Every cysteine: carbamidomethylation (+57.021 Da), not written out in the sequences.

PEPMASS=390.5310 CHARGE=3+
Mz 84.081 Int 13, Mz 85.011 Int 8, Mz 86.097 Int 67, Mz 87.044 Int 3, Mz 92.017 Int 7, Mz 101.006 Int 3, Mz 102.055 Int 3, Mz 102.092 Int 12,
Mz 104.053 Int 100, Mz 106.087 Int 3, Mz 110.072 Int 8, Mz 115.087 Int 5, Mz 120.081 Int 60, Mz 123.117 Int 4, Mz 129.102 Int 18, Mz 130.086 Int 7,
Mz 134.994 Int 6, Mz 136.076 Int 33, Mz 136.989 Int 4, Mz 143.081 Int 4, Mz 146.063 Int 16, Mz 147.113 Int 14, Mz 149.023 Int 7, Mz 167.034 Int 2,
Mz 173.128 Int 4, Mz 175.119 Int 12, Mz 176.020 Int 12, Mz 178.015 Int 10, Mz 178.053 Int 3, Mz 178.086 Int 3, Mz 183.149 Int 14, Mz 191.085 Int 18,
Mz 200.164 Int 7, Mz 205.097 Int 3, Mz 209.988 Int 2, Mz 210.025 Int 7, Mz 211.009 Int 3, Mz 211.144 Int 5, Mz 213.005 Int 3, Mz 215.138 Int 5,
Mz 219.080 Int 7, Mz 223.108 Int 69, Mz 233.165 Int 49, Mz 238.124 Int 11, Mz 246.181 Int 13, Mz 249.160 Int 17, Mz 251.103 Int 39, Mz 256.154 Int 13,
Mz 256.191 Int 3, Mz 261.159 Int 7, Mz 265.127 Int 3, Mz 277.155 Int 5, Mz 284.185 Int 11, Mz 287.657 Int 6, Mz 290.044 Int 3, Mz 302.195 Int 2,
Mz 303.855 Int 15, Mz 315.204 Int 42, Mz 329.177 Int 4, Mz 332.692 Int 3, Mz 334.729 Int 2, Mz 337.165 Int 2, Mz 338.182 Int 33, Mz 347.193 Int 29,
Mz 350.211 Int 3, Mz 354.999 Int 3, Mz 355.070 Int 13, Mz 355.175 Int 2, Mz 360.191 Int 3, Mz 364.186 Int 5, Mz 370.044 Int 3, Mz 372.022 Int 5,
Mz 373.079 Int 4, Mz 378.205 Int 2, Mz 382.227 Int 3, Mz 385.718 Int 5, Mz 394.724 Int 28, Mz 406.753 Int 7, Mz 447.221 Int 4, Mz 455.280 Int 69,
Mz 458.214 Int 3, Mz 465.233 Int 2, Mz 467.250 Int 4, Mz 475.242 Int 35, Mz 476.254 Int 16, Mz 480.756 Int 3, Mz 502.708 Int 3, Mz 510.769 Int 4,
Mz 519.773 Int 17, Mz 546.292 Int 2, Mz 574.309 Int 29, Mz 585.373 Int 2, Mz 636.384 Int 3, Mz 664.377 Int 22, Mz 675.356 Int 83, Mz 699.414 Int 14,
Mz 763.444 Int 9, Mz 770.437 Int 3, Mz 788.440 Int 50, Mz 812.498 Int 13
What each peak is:
- 175.119: y1
- 338.182: y2
- 475.242: y3
- 238.124: y3^2
- 574.309: y4
- 287.657: y4^2
- 675.356: y5
- 788.440: y6
- 394.724: y6^2
- 476.254: y7^2
- 519.773: y8^2
- 219.080: b2
- 458.214: y3-17
- 329.177: y5-18^2
- 770.437: y6-18
- 385.718: y6-18^2
- 467.250: y7-18^2
- 510.769: y8-18^2
- 191.085: a2
- 215.138: int(LT)
- 223.108: int(SY-28)
- 249.160: int(YL-28)
- 251.103: int(SY)
- 277.155: int(YL)
- 360.191: int(YLT-18)
- 364.186: int(SYL)
- 378.205: int(YLT)
- 465.233: int(SYLT)
- 86.097: Imm-L/I
- 104.053: Imm-M
- 110.072: Imm-H
- 136.076: Imm-Y
Possible sequences: {"MSYLTVHYR": 0.99}
PTMs: none | Formula: C53H80N14O14S | Monoisotopic mass: 1168.5699 Da | Matched intensity: 52% | Bond coverage: 8 of 8 | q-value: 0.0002 | Protein: Zinc finger protein 12 (ZNF12, P17014) | Position in protein: 645-653 | Protein's organism: Homo sapiens | Neutral mass: 1168.571 Da

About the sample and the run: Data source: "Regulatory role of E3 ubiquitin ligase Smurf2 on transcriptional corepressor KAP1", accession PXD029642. Organism of origin: Homo sapiens. Sample conditions: strain: HEK293T; material: cells; genotype: FLAG-KAP1 overexpression. The protein sample was treated with trypsin for digestion. Spectra were recorded on Q Exactive using HCD fragmentation.